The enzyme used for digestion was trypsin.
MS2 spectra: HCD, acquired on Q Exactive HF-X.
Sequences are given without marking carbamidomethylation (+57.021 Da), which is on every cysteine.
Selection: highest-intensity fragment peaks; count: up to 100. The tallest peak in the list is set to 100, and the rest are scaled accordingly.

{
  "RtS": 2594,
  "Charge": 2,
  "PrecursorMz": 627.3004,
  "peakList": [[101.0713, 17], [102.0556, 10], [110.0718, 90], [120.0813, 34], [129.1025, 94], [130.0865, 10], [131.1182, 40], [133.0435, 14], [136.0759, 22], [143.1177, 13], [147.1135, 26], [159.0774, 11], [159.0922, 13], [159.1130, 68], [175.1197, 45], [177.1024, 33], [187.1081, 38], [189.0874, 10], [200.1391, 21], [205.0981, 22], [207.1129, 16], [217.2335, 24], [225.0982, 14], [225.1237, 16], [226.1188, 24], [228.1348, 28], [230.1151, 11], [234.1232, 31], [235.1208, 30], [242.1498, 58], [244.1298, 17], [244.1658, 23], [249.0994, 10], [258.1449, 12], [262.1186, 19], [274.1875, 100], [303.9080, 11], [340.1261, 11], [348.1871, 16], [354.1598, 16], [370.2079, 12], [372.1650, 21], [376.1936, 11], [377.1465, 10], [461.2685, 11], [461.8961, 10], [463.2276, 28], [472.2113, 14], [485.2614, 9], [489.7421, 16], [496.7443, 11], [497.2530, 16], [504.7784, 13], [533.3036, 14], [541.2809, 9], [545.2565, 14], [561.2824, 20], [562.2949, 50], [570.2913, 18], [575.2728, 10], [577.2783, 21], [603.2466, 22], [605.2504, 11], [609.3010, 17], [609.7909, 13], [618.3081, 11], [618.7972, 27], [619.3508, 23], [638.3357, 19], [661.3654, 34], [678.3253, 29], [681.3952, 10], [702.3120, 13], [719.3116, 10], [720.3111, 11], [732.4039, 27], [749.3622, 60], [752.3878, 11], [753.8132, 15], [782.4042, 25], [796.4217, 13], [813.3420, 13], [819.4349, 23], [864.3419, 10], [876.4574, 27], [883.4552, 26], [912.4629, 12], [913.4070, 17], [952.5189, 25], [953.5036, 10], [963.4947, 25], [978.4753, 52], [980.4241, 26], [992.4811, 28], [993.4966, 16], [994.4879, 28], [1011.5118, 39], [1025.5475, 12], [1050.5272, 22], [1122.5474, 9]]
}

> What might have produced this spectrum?
NFDKATGMDVR
Chance of being right: 99%
Next best: n/a

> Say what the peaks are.
* 175.1197 = y1
* 274.1875 = y2
* 577.2783 = y5
* 678.3253 = y6
* 749.3622 = y7
* 992.4811 = y9
* 496.7443 = y9++
* 262.1186 = b2
* 377.1465 = b3
* 980.4241 = b9
* 234.1232 = a2
* 230.1151 = int ATG
* 120.0813 = immonium F
Probably co-isolated: LQQTYSALNSK (2+), giving y1 147.1135, b2 242.1498, y3 348.1871, b3 370.2079, y7 782.4042, y8 883.4552, y9 1011.5118